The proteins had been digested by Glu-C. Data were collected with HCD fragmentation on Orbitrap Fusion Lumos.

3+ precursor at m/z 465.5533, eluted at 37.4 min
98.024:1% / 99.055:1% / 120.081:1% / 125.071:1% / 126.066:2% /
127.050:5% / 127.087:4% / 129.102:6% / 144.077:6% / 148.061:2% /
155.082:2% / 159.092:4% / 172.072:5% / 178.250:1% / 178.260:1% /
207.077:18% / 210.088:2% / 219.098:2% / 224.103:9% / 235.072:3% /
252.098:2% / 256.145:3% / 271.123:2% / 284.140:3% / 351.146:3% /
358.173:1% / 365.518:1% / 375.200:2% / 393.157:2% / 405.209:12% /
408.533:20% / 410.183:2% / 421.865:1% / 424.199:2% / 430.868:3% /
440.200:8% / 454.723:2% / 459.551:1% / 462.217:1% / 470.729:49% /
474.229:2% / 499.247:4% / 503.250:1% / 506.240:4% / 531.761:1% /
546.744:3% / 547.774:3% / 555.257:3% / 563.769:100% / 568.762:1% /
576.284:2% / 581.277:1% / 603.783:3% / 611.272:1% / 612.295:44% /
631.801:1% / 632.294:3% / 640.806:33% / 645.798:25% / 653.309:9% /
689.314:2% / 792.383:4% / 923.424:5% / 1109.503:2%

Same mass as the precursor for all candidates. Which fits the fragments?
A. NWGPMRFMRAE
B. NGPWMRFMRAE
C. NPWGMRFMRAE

Choose B, NGPWMRFMRAE.

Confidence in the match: 0.99
Assigned peaks: 148.061 y1 | 219.098 y2 | 375.200 y3 | 506.240 y4 | 653.309 y5 | 405.209 y6^2+ | 470.729 y7^2+ | 563.769 y8^2+ | 612.295 y9^2+ | 408.533 y9^3+ | 640.806 y10^2+ | 172.072 b2 | 358.173 y3-NH3 | 792.383 y6-NH3 | 923.424 y7-NH3 | 462.217 y7-NH3^2+ | 1109.503 y8-NH3 | 555.257 y8-NH3^2+ | 603.783 y9-NH3^2+ | 631.801 y10-H2O^2+ | 632.294 y10-NH3^2+ | 252.098 b3-NH3 | 144.077 a2 | 459.551 parent-H2O^3+ | 127.087 GP-CO internal | 155.082 GP internal | 256.145 PW-CO internal | 284.140 PW internal | 474.229 WMR internal | 120.081 imm F | 159.092 imm W